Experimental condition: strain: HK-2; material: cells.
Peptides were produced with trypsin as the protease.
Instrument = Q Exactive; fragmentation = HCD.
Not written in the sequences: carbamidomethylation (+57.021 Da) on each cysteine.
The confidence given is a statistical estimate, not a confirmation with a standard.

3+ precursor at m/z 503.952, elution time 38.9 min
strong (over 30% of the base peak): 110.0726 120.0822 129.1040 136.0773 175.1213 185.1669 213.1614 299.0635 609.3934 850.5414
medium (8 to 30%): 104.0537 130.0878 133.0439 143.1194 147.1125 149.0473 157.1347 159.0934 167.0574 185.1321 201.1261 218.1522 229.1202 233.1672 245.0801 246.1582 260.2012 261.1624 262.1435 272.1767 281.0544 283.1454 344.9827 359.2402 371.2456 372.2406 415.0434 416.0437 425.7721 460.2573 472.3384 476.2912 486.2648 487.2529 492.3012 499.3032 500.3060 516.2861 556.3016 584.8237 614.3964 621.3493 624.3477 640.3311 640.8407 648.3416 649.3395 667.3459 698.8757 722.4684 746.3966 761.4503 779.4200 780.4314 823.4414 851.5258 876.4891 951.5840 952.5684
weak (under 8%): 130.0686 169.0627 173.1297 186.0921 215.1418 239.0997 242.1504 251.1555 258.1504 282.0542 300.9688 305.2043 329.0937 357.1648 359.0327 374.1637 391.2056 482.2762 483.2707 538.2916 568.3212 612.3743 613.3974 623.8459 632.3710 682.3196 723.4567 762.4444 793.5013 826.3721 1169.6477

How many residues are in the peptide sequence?
A total of 14 residues.

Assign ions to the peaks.
y1 (175.1213), y2 (246.1582), y3 (359.2402), y5 (609.3934), y6 (722.4684), y7 (793.5013), y8 (850.5414), y8^2+ (425.7721), y9 (951.5840), y9^2+ (476.2912), y10^2+ (556.3016), y11^2+ (584.8237), y12^2+ (649.3395), y13^2+ (698.8757), b2 (213.1614), y12-H2O^2+ (640.3311), y12-NH3^2+ (640.8407), b12-H2O^2+ (623.8459), a2 (185.1669), internal-GAL (242.1504), Imm-H (110.0726), Imm-C(cam) (133.0439), b12-H2O^2+ isotope (624.3477)

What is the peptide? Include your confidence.
1. IVEGCTGALHILAR (99%)

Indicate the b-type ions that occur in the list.
b2.

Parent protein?
Junction plakoglobin (JUP, P14923), residues 559 to 572 (not unique: other genes encoding it, 1).

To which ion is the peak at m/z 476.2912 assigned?
m/z: 476.2912 | Ion: y9^2+ | Description: the last 9 residues (TGALHILAR), charge 2+